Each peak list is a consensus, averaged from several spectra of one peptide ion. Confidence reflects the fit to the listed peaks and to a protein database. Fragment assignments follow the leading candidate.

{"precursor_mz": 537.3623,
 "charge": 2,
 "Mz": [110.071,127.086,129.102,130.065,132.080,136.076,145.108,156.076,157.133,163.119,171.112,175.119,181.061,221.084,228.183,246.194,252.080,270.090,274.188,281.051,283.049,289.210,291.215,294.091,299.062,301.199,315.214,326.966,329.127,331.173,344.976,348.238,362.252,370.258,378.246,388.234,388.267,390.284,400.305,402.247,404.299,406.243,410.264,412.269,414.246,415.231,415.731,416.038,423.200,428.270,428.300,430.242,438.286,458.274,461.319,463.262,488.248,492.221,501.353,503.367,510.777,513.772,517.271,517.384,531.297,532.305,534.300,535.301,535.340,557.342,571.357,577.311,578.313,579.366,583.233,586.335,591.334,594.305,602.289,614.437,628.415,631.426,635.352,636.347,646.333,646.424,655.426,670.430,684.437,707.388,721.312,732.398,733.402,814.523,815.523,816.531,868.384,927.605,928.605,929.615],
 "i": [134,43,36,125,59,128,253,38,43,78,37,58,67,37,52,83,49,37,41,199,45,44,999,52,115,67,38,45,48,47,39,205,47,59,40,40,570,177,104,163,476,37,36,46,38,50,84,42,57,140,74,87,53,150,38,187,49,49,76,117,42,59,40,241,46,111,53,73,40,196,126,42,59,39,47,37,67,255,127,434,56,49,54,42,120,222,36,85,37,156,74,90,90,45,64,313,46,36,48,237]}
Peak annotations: 291.22 [y1] | 404.30 [y2] | 517.38 [y3] | 646.42 [y4] | 816.53 [y6] | 315.21 [b2] | 428.30 [b3] | 557.34 [b4] | 670.43 [b5] | 274.19 [y1-NH3] | 628.42 [y4-H2O] | 400.31 [a3] | 145.11 [cleaved tag]
First choice: [iTRAQ4plex]-IGIEIIK[iTRAQ4plex] (very high)
Mods: an iTRAQ 4-plex tag on the N-terminus and an iTRAQ 4-plex tag on K7
Chemical formula: C45[13C]6H92N10[15N]2O12
Monoisotopic mass: 1072.7100 Da
Intensity explained: 30%
Stretches of unproven order: none

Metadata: Origin (species): Plasmodium falciparum. Fragmented by HCD.